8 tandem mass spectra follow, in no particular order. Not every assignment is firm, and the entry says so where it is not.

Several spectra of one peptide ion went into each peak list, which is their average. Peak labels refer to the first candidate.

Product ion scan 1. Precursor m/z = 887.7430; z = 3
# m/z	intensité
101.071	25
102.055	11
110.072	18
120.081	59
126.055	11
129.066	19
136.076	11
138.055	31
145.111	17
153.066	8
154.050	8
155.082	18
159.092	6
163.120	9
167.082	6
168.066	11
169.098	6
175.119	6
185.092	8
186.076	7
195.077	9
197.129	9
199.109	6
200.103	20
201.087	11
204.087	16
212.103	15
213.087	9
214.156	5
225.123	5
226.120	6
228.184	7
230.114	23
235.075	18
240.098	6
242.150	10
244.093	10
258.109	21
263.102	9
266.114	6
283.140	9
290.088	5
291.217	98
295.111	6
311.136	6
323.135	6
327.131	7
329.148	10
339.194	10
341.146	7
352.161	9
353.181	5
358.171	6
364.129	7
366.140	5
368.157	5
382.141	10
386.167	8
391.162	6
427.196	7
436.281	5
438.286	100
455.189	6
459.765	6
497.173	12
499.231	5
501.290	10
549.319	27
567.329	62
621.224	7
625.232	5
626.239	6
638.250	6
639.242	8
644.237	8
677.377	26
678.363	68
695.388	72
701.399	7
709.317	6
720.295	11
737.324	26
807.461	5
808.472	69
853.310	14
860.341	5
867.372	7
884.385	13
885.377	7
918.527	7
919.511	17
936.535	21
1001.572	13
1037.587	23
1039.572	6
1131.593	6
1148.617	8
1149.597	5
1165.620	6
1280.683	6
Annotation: Q immonium (101.071) | E immonium (102.055) | F immonium (120.081) | tag ion (145.111) | internal QT-18 (212.103) | internal QI-28 (214.156) | internal QT (230.114) | internal QE-18 (240.098) | internal QI (242.150) | internal DQ (244.093) | internal QE (258.109) | internal FD (263.102) | y1 (291.217) | y4-18^2 (339.194) | internal QTQ (358.171) | internal FDQ (391.162) | y2 (438.286) | y6-18^2 (459.765) | y3-18 (549.319) | y3 (567.329) | y4-18 (677.377) | y4-17 (678.363) | y4 (695.388) | y5 (808.472) | y6-18 (918.527) | y6-17 (919.511) | y6 (936.535) | y7 (1037.587) | y8-17 (1148.617) | y9 (1280.683)
Peptide: [iTRAQ4plex]-AEGSS[Phospho]NVFSMFDQTQIQEFK[iTRAQ4plex]
Match probability: 45%
Lower-ranked matches: [iTRAQ4plex]-AEGS[Phospho]SNVFSMFDQTQIQEFK[iTRAQ4plex] - 30%; [iTRAQ4plex]-AEGSSNVFS[Phospho]MFDQTQIQEFK[iTRAQ4plex] - 10%
These differ only in where the modification sits.
Protein: Myosin regulatory light chain 11 (Myl11, P97457) | Location: 12-31

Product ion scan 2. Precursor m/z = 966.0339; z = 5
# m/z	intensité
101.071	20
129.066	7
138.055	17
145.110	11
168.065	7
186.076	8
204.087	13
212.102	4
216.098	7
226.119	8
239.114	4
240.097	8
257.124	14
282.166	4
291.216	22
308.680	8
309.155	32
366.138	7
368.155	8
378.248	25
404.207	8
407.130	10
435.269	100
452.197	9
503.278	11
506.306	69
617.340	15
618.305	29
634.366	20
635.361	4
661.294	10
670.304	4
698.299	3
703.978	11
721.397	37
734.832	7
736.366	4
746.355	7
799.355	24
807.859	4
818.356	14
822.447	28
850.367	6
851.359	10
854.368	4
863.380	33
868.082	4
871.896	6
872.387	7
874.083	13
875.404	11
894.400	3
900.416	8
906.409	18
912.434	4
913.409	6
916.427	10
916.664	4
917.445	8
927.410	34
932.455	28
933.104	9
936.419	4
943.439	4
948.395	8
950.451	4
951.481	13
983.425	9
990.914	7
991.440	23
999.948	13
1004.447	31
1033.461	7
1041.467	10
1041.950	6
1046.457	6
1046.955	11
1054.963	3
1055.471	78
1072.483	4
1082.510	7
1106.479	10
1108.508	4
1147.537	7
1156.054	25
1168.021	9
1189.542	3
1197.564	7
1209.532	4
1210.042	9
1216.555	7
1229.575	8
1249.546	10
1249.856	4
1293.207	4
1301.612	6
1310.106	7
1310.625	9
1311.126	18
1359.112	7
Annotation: Q immonium (101.071) | internal AG (129.066) | tag ion (145.110) | internal SQ (216.098) | internal QP (226.119) | internal HT (239.114) | internal QQ (257.124) | y1 (291.216) | y5-18^2 (308.680) | internal HTE (368.155) | y2 (378.248) | b2 (404.207) | internal PQT[Phospho] (407.130) | y3 (435.269) | b3 (503.278) | y4 (506.306) | y5-17 (617.340) | b4 (618.305) | y5 (634.366) | y5 iso1 (635.361) | b10-18^2 (661.294) | b10^2 (670.304) | y6 (721.397) | b11^2 (734.832) | b5 (746.355) | b12^2 (799.355) | y7 (822.447) | b13-18^2 (854.368) | b13^2 (863.380) | b6 (875.404) | y22^3 (906.409) | b14^2 (927.410) | y15^2 (950.451) | y8 (951.481) | b15^2 (991.440) | b7 (1004.447) | b16-18^2 (1046.457) | b16-17^2 (1046.955) | b16^2 (1055.471) | y19-17^2 (1147.537) | y19^2 (1156.054) | b18^2 (1168.021) | y20-98^2 (1197.564) | b19-98^2 (1209.532) | b19-98^2 iso1 (1210.042) | b19-18^2 (1249.546) | y22^2 (1359.112)
Peptide: [iTRAQ4plex]-MQVDQEEPHTEEQQQQPQT[Phospho]PAENK[iTRAQ4plex]AESEEMETSQAGSK[iTRAQ4plex]
Match probability: 90%
Lower-ranked matches: [iTRAQ4plex]-MQVDQEEPHTEEQQQQPQTPAENK[iTRAQ4plex]AES[Phospho]EEMETSQAGSK[iTRAQ4plex] - 5%
These differ only in where the modification sits.
Elemental formula: C185[13C]9H310N54[15N]3O80PS2 | Backbone bonds with an ion: 24 of 37 | Protein: Heat shock 70 kDa protein 4 (Hspa4, Q61316) | Location: 522-559

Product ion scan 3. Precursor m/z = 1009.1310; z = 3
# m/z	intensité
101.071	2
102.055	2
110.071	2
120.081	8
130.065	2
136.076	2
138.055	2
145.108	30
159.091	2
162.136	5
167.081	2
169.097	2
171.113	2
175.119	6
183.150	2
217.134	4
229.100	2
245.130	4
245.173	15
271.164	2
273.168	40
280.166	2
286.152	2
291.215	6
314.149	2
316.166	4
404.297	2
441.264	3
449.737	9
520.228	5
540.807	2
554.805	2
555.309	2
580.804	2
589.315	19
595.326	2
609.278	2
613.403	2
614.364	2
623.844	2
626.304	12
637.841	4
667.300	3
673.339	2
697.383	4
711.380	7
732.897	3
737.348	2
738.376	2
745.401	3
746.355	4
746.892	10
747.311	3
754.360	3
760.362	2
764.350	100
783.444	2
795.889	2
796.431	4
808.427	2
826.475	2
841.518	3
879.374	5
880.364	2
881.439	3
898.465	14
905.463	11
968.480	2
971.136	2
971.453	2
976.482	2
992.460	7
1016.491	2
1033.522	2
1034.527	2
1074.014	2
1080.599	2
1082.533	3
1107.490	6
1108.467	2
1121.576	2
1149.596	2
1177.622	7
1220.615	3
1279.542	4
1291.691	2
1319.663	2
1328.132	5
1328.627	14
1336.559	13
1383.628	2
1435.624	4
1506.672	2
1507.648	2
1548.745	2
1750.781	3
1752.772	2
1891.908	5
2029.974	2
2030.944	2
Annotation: Q immonium (101.071) | F immonium (120.081) | tag ion (145.108) | W immonium (159.091) | internal PA (169.097) | internal AV (171.113) | y1 (175.119) | internal PF-28 (217.134) | internal PF (245.130) | a1 (245.173) | b1 (273.168) | y2-17 (286.152) | internal PFA (316.166) | b3 (441.264) | b6^2 (449.737) | y4 (520.228) | b8^2 (554.805) | b8^2 iso1 (555.309) | b9-98^2 (589.315) | internal PAWRD (626.304) | b10-98^2 (637.841) | y5 (667.300) | b11-98^2 (711.380) | b12-98^2 (746.892) | y6-17 (747.311) | b11^2 (760.362) | y6 (764.350) | b5 (783.444) | b12^2 (795.889) | b13-98^2 (796.431) | y7 (879.374) | y7 iso1 (880.364) | b6-17 (881.439) | b6 (898.465) | b17-98^2 (968.480) | p-98^3 (976.482) | y8 (992.460) | b18^2 (1074.014) | b19-98^2 (1082.533) | y9 (1107.490) | b9-98 (1177.622) | y11 (1279.542) | y24-98^2 (1328.132) | y24-98^2 iso1 (1328.627) | y12 (1336.559) | y13 (1435.624) | y14 (1506.672) | y16 (1750.781) | y19-98 (2029.974)
Peptide: [iTRAQ4plex]-QPAWRDPLS[Phospho]PFAVGGDDLDPFGC[Carbamidomethyl]QR
Match probability: 99%
Elemental formula: C128[13C]3H194N36[15N]O42PS | Backbone bonds with an ion: 17 of 24 | Protein: Proteasome inhibitor PI31 subunit (Psmf1, Q8BHL8) | Location: 181-205

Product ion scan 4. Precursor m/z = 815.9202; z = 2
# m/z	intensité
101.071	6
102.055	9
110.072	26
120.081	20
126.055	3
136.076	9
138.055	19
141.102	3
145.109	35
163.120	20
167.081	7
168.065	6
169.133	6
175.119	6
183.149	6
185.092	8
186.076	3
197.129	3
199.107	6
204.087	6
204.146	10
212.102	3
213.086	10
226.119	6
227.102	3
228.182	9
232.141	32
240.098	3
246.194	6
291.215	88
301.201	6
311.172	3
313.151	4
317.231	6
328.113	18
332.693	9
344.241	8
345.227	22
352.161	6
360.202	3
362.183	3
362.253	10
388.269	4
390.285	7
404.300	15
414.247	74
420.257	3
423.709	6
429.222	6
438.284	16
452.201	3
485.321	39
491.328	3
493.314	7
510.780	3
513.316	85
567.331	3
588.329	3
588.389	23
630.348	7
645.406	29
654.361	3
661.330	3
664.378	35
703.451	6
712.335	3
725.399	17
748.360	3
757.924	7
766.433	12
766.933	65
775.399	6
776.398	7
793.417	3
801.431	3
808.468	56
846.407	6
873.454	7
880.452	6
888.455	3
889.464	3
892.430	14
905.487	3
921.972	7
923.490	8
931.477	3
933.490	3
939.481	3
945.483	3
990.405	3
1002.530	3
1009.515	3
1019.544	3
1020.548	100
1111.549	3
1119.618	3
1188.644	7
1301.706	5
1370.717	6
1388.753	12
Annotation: Y immonium (136.076) | tag ion (145.109) | internal PS-18 (167.081) | internal VP-28 (169.133) | internal PS (185.092) | internal VP (197.129) | a1 (204.146) | internal PD (213.086) | b1 (232.141) | y1 (291.215) | a2 (317.231) | b2 (345.227) | y2 (404.300) | b3-98 (414.247) | y3 (491.328) | y8^2 (510.780) | b4-98 (513.316) | y4 (588.389) | y5 (645.406) | b6-98 (725.399) | p-98^2 (766.933) | y6 (808.468) | b7-98 (888.455) | b7-98 iso1 (889.464) | y7-18 (905.487) | y7 (923.490) | b8-98 (945.483) | y8-18 (1002.530) | y8 (1020.548) | y9 (1119.618) | y10-98 (1188.644) | y11-98 (1301.706)
Peptide: [iTRAQ4plex]-SLS[Phospho]VPDYGPSLK[iTRAQ4plex]
Match probability: 99%
Elemental formula: C65[13C]6H116N15[15N]2O24P | Backbone bonds with an ion: 11 of 11

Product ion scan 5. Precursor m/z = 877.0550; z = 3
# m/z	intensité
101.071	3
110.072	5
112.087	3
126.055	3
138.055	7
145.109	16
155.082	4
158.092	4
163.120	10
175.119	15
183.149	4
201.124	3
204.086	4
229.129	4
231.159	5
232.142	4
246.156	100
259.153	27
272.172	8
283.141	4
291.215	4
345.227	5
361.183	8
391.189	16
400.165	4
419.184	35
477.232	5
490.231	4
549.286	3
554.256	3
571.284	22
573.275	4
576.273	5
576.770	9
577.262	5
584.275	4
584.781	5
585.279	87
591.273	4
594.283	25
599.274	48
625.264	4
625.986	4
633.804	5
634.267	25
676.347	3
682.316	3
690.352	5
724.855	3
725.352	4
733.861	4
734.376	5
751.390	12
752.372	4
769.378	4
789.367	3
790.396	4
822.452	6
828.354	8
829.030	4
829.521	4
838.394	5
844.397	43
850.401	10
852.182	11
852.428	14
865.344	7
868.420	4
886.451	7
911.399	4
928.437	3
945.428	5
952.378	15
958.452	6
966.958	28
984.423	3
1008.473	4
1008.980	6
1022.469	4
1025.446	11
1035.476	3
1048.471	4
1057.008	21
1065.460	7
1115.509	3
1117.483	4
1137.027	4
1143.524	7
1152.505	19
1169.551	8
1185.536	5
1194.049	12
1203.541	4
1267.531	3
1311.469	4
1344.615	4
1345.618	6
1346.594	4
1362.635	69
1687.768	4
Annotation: R-17 immonium (112.087) | tag ion (145.109) | y1-17 (158.092) | y1 (175.119) | internal IS (201.124) | y2-17 (229.129) | a1 (231.159) | y2 (246.156) | b1 (259.153) | y3 (361.183) | a2 (391.189) | b2 (419.184) | y4 (490.231) | internal PTRTD (571.284) | b9-98^2 (585.279) | y5 (591.273) | b4-98 (599.274) | b9-18^2 (625.264) | b10-98^2 (633.804) | b9^2 (634.267) | b11-98^2 (690.352) | b12-98^2 (733.861) | p-98^3 (844.397) | y7 (865.344) | y8 (952.378) | y17-17^2 (958.452) | y17^2 (966.958) | y18-98^2 (1008.473) | y18-98^2 iso1 (1008.980) | y19-98^2 (1057.008) | y9 (1065.460) | y20-98^2 (1137.027) | b19-98^2 (1143.524) | b8 (1152.505) | b9-98 (1169.551) | b9 (1267.531) | y12-18 (1344.615) | y12-17 (1345.618) | y12 (1362.635)
Peptide: [iTRAQ4plex]-NC[Carbamidomethyl]PT[Phospho]PTRTDPISLSNC[Carbamidomethyl]TEDAR
Match probability: 98%
Elemental formula: C99[13C]3H170N32[15N]O42PS2 | Backbone bonds with an ion: 13 of 20 | Protein: Optineurin (Optn, Q8K3K8) | Location: 207-227

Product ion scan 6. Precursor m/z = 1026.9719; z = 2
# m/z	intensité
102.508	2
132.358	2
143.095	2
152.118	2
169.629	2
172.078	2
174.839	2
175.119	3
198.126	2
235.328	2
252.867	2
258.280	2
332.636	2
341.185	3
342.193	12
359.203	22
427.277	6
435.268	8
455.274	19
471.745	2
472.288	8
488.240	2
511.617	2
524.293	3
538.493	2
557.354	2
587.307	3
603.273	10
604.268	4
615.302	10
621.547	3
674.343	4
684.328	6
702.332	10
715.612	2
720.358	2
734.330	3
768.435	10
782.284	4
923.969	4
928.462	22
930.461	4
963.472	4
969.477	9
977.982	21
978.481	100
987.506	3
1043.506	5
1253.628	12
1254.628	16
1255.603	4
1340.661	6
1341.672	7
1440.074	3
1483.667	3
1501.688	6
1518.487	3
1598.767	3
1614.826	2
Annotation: y1 (175.119) | b3-98 (342.193) | y3 (359.203) | b4-98 (455.274) | y4 (472.288) | b5-98 (615.302) | b6-98 (702.332) | y7 (768.435) | y8 (928.462) | p-98^2 (977.982) | y11 (1253.628) | y11 iso1 (1254.628) | y12 (1340.661) | y12 iso1 (1341.672) | b13-98 (1483.667)
Peptide: [iTRAQ4plex]-AGS[Phospho]LC[Carbamidomethyl]SPLDC[Carbamidomethyl]PAQLPSR
Match probability: 99%
Elemental formula: C79[13C]3H138N24[15N]O30PS2 | Backbone bonds with an ion: 7 of 16 | Protein: Phosphoinositide 3-kinase regulatory subunit 5 (Pik3r5, Q5SW28) | Location: 449-465

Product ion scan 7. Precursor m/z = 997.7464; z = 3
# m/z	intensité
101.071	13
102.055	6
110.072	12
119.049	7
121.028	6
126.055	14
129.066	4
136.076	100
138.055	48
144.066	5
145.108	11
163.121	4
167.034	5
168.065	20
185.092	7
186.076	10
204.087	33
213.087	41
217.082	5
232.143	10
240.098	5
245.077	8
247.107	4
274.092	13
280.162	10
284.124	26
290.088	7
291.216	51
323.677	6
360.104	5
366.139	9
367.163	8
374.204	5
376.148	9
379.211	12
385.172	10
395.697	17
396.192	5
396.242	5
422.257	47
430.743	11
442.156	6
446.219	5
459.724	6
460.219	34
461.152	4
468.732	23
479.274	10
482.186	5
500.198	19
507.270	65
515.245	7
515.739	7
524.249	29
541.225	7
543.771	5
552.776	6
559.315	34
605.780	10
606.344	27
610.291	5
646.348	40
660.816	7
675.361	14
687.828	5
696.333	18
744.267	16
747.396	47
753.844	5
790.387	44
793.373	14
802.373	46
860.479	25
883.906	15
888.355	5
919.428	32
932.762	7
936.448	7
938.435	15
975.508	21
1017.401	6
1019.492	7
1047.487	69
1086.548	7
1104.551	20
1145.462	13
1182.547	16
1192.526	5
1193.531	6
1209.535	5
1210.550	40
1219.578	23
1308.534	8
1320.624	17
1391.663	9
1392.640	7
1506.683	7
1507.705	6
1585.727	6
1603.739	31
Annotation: Q immonium (101.071) | E immonium (102.055) | H immonium (110.072) | Y immonium (136.076) | tag ion (145.108) | internal PD-28 (185.092) | internal PD (213.087) | internal TD (217.082) | b1 (232.143) | internal DE (245.077) | y3^2 (280.162) | internal PDA (284.124) | y1 (291.216) | y4^2 (323.677) | internal DED (360.104) | y5^2 (374.204) | b2 (379.211) | internal PDAT (385.172) | y2 (422.257) | y6^2 (430.743) | internal TDED (461.152) | a3 (479.274) | internal PDATD (500.198) | b3 (507.270) | y8-18^2 (543.771) | y8^2 (552.776) | y3 (559.315) | b4 (606.344) | y9^2 (610.291) | y4 (646.348) | y10^2 (660.816) | b5-98 (675.361) | y11-17^2 (687.828) | y11^2 (696.333) | y5 (747.396) | y12^2 (753.844) | b6-98 (790.387) | y13-18^2 (793.373) | y13^2 (802.373) | y6 (860.479) | b6 (888.355) | b7-98 (919.428) | y7 (975.508) | b7 (1017.401) | b8-98 (1047.487) | y8-18 (1086.548) | y8 (1104.551) | b8 (1145.462) | y9 (1219.578) | y10 (1320.624) | y11 (1391.663) | y12 (1506.683) | y12 iso1 (1507.705) | y13-18 (1585.727) | y13 (1603.739)
Peptide: [iTRAQ4plex]-SFQVS[Phospho]DEQY[Phospho]PDATDEDLTSHMK[iTRAQ4plex]
Match probability: 98%
Elemental formula: C115[13C]6H185N29[15N]2O51P2S | Backbone bonds with an ion: 20 of 21 | Protein: Osteopontin (Spp1, P10923) | Location: 158-179

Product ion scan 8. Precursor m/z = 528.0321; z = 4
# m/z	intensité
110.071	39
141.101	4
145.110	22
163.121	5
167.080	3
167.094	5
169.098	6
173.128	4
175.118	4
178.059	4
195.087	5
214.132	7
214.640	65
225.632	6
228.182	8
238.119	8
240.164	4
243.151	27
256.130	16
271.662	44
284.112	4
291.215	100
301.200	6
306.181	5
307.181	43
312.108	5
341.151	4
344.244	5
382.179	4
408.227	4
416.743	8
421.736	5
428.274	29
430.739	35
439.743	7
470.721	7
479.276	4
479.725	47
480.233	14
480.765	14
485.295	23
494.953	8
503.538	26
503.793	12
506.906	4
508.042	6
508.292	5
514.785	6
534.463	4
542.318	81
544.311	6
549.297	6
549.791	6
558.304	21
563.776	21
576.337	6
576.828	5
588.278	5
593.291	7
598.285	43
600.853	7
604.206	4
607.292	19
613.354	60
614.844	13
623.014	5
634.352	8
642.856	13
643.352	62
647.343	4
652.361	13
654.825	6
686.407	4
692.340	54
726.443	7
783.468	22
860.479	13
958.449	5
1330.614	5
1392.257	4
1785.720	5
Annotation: H immonium (110.071) | internal PA-28 (141.101) | tag ion (145.110) | internal GH-28 (167.094) | internal PA (169.098) | internal GH (195.087) | y2^2 (214.640) | internal PAS-18 (238.119) | y3^2 (243.151) | internal PAS (256.130) | y4^2 (271.662) | a1 (284.112) | y1 (291.215) | y5^2 (307.181) | b1 (312.108) | internal AK[iTRAQ4plex] (344.244) | y2 (428.274) | b6-98^2 (430.739) | b6-18^2 (470.721) | b6^2 (479.725) | b6^2 iso1 (480.233) | y3 (485.295) | p-98^4 (503.538) | p-98^4 iso1 (503.793) | b8-98^2 (514.785) | y4 (542.318) | b9-98^2 (558.304) | b8^2 (563.776) | y11^2 (576.337) | b5-98 (588.278) | b9-18^2 (598.285) | b9^2 (607.292) | y5 (613.354) | b10-98^2 (614.844) | b11-98^2 (643.352) | b10-18^2 (654.825) | b11^2 (692.340) | y6 (726.443) | b6-98 (860.479) | b6 (958.449)
Peptide: [iTRAQ4plex]-S[Phospho]SSEAK[iTRAQ4plex]PASLGLAGGHK[iTRAQ4plex]
Match probability: 80%
Lower-ranked matches: [iTRAQ4plex]-SSS[Phospho]EAK[iTRAQ4plex]PASLGLAGGHK[iTRAQ4plex] - 10%; [iTRAQ4plex]-SS[Phospho]SEAK[iTRAQ4plex]PASLGLAGGHK[iTRAQ4plex] - 10%
These differ only in where the modification sits.
Protein: Protein capicua homolog (Cic, Q924A2) | Location: 1184-1200

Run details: The sample was sourced from Mus musculus. Ion dissociation was performed by HCD.